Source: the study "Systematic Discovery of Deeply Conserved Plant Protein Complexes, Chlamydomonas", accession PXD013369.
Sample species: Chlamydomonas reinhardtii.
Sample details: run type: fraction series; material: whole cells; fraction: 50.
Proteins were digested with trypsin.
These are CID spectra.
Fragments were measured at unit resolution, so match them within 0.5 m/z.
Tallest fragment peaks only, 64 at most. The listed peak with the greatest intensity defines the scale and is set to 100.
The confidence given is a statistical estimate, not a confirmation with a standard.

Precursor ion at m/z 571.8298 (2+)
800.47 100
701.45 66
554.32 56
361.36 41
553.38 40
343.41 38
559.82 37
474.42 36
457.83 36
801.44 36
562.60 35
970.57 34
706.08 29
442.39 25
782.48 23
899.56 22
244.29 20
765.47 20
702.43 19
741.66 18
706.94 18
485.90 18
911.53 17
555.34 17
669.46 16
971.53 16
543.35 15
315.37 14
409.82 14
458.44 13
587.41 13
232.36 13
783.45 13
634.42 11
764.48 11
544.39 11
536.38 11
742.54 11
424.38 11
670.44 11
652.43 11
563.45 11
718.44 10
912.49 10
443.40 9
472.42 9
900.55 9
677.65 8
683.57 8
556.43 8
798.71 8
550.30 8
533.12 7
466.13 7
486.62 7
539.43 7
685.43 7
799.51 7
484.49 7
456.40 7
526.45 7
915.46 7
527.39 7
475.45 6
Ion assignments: y2 (232.36); b3 (244.29); a4 (315.37); b4 (343.41); y3 (361.36); b5-H2O (424.38); b5 (442.39); b5 isotope (443.40); y4-H2O (456.40); y4 (474.42); y4 isotope (475.45); y9 2+ (485.90); b6-NH3 (539.43); precursor-H2O 2+ (562.60); y5 (587.41); b7-NH3 (652.43); b7 (669.46); y6 (701.45); y6 isotope (702.43); b8-H2O (764.48); b8-NH3 (765.47); b8 (782.48); b8 isotope (783.45); y7 (800.47); y7 isotope (801.44); y8 (899.56); y8 isotope (900.55); b9 (911.53); b9 isotope (912.49); y9 (970.57); y9 isotope (971.53)
Candidate peptides:
#1 TAAVVNLLEGR, near certain
PTMs: none | Theoretical neutral mass: 1141.6455 Da | Matched intensity: 60% | Backbone bonds with an ion: 8 of 10 | Organism: Chlamydomonas reinhardtii | Precursor neutral mass: 1141.645 Da | Order taken from the database: T1-A2, G10-R11